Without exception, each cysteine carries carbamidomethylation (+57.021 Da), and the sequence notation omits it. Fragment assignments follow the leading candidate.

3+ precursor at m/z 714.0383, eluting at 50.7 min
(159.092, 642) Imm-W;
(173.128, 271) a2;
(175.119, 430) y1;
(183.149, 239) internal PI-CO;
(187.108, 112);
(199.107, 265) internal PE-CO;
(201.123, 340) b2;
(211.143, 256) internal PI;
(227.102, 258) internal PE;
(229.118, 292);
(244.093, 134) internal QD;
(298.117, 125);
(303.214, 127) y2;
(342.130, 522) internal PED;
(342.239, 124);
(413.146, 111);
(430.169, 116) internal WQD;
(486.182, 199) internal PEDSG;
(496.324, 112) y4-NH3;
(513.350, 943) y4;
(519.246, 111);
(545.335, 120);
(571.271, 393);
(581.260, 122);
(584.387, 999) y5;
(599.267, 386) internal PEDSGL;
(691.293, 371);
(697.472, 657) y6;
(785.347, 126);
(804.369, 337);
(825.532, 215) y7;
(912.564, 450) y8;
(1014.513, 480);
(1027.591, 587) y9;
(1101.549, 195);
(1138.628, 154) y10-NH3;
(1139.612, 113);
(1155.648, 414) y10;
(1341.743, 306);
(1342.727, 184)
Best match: ISPEDSGLWQDSQIAPIKR, probability 0.99
PTMs: none
Molecular formula: C94H150N26O31
Calculated monoisotopic mass: 2139.0960 Da
Error: -1.4 ppm
Share of listed intensity explained: 71%
Source protein: NADPH dehydrogenase (MMYC01_202333, A0A175WDL9)
Residues: 101-119
Residues whose order the peaks leave open: I1-S2, P3-W9, P16-I17
Likely interfering peptide: IDVSPLLGDDQEK (2+), giving b2 = 229.12, y6 = 691.29, y7 = 804.37, y9 = 1014.51, y10 = 1101.55

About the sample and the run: The biological source of the sample is Madurella mycetomatis. Protease for the digest: trypsin. Fragmentation by HCD; spectra measured on Q Exactive.